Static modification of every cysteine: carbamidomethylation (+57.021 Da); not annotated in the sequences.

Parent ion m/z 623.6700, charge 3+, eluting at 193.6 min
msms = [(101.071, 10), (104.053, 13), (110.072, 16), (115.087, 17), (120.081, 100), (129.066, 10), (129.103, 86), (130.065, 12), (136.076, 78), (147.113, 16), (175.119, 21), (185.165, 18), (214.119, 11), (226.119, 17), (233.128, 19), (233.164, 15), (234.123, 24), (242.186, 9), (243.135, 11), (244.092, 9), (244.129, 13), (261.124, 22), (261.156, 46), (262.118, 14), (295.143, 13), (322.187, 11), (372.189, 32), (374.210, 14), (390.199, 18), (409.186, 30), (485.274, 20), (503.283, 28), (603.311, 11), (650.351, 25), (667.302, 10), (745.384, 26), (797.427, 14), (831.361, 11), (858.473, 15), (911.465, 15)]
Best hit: LKQDPYLVNFFLENK picked at isotope +1 (strong)
Mods: none | Theoretical neutral mass: 1866.9880 Da | Cleavages seen: 11 of 14 | Protein: FHF complex subunit HOOK interacting protein 2A (FHIP2A, Q5W0V3) | Position in protein: 162-176 | Protein's organism: Homo sapiens
Peak annotations: Imm-F at 120.081, y1-18 at 129.103, Imm-Y at 136.076, y2 at 261.156, y3-18 at 372.189, int(NFF) at 409.186, y4 at 503.283, b6 at 745.384, y5 at 650.351, int(NF-28) at 234.123, int(PY) at 261.124, b4 at 485.274, int(PY-28) at 233.128, y3 at 390.199, y1 at 147.113, b7 at 858.473, y7 at 911.465, int(PYL) at 374.210, y6 at 797.427, int(NF) at 262.118, y2-17 at 244.129, int(FF) at 295.143, int(VN) at 214.119, int(LE) at 243.135, Imm-Q at 101.071, b2 at 242.186, int(QD) at 244.092

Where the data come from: This one is from Homo sapiens. Sample conditions: material: peripheral blood mononuclear cells; treatment: untreated control; extract: cytoplasmic proteins; method: LC-MS/MS, Q Exactive. Enzyme used for proteolysis: trypsin. The fragmentation method was HCD.